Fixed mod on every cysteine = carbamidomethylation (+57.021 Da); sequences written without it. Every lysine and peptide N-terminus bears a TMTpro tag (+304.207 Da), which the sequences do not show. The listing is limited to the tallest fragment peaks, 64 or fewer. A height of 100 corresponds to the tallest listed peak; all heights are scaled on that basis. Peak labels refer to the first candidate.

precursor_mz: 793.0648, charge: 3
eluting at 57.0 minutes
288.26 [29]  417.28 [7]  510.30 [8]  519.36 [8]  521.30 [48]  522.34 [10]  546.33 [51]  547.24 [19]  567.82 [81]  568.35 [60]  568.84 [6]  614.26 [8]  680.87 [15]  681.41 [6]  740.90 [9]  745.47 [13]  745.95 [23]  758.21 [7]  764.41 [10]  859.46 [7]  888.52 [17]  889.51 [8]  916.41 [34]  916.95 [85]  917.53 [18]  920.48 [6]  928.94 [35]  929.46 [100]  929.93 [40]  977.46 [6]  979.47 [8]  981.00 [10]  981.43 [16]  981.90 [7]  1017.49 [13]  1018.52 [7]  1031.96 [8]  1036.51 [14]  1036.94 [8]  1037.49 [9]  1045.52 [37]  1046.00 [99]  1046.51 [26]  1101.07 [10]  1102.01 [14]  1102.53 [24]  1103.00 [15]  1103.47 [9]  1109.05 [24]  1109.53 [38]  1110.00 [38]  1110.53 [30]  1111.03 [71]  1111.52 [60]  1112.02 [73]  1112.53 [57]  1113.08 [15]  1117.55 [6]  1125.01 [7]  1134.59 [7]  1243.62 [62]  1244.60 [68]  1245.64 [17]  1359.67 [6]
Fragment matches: y2 288.26, y3 417.28, b7(2+) 510.30, b2 521.30, b2 isotope 522.34, y4 546.33, y4 isotope 547.24, b8(2+) 567.82, b10(2+) 680.87, b11(2+) 745.47, y13(2+) 758.21, b5 764.41, y8 888.52, y8 isotope 889.51, b15(2+) 916.95, y17(2+) 928.94, y18-H2O(2+) 977.46, b16(2+) 981.43, y9 1017.49, y9 isotope 1018.52, b17-H2O(2+) 1036.51, b17(2+) 1045.52, b18(2+) 1102.53, b8-NH3 1117.55, b8 1134.59, y11 1243.62
Suggested sequence: TDGSVVRDPEEVGADEELR
Assignment confidence: near certain
Precursor mass error: -0.2 ppm
Protein: Exodeoxyribonuclease 7 large subunit (xseA, A0A291QFH6)
Residues: 370-388
Taxon: Streptomyces formicae
Precursor neutral mass: 2376.173 Da

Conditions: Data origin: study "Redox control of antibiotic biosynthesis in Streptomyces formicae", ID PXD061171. Organism of origin: Streptomyces formicae. Sample details: material: whole-cell biomass; medium: SFM agar; time: 5 days growth. The peptides come from proteins digested with trypsin. The spectra come from Orbitrap Eclipse, and fragmentation was by CID. Fragment masses are of low resolution, good to about 0.5 m/z.